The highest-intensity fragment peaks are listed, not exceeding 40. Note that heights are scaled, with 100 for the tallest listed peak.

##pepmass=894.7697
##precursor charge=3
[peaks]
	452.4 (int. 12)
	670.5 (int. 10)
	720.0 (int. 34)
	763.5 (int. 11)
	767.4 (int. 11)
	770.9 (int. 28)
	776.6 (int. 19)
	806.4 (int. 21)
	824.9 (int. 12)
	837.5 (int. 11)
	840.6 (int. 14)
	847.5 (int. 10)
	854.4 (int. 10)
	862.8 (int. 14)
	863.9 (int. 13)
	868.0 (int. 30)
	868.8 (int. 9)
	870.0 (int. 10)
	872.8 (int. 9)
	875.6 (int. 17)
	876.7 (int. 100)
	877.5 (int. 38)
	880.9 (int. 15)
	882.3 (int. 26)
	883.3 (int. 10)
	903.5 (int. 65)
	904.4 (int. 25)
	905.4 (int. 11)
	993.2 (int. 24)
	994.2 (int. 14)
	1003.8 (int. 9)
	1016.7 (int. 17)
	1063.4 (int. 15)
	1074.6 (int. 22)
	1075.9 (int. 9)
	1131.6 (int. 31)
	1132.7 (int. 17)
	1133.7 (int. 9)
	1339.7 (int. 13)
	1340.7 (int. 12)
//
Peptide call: GSGGQLADTLYFEVLDLPLEEMER 0.90
Modified residues: none | Elemental formula: C118H184N28O41S | Theoretical neutral mass: 2681.2894 Da | Precursor error: -0.8 ppm | Explained intensity: 38% | Bond coverage: 7 of 23 | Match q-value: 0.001 | Protein match: ubiquitinyl hydrolase 1 (CHLRE_07g336200v5, A0A2K3DKA3) | Position in protein: 902-925 | Precursor neutral mass: 2681.287 Da | Order not fixed by the main ion series: G1-Y11, F12-E13, L19-R24
Identified fragments: {"452.4": "y7++", "670.5": "b13++", "720.0": "b14++", "767.4": "b15-H2O++", "776.6": "b15++", "806.4": "y6", "903.5": "y7", "904.4": "y7 isotope", "1016.7": "y8", "1063.4": "b11", "1131.6": "y9", "1132.7": "y9 isotope", "1339.7": "b13", "1340.7": "b13 isotope"}

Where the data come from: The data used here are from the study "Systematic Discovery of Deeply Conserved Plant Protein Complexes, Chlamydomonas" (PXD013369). Taxon: Chlamydomonas reinhardtii. Sample details: run type: fraction series; strain: UTEX 2337 (cell wall-less); material: whole cells; extract: nuclear extract (CelLytic PN kit); method: size exclusion fractionation (BioSep-SEC-s4000), Orbitrap Fusion; fraction: 27. enzyme=trypsin. Fragment m/z values are accurate only to about 0.5.